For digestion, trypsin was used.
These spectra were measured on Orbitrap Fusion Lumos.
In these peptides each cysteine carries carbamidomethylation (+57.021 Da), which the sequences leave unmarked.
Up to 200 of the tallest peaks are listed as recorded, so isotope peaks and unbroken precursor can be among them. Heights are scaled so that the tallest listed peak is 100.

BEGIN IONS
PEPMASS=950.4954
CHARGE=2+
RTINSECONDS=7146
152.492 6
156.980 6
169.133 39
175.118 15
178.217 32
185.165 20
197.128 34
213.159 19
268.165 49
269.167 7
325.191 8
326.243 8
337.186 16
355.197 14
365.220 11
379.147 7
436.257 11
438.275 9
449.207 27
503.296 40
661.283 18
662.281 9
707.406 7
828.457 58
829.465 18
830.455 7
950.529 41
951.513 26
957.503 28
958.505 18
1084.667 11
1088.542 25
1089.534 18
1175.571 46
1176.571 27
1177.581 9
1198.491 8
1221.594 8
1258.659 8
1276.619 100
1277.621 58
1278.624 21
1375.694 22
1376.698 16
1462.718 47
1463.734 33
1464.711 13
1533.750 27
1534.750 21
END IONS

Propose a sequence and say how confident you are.
GLPVASVTSMEPLDLSGAR, probability 99%

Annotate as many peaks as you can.
int. PV-CO (169.133); y1 (175.118); int. PV (197.128); b3 (268.165); b3 isotope (269.167); int. PVAS (355.197); b5 (438.275); y5 (503.296); b8-H2O (707.406); y8 (828.457); y8 isotope (829.465); y9 (957.503); y9 isotope (958.505); y10 (1088.542); y11 (1175.571); y11 isotope (1176.571); y11 2nd isotope (1177.581); y12 (1276.619); y12 isotope (1277.621); y12 2nd isotope (1278.624); y13 (1375.694); y13 isotope (1376.698); y14 (1462.718); y15 (1533.750); y15 isotope (1534.750)

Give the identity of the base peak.
The ion y12 accounts for m/z 1276.619: the last 12 residues (TSMEPLDLSGAR), charge 1+.

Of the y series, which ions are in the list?
y1, y5, y8, y9, y10, y11, y12, y13, y14 and y15.

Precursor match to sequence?
The m/z calculates to 950.4959, so the error is -0.5 ppm.

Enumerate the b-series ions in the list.
b3 and b5.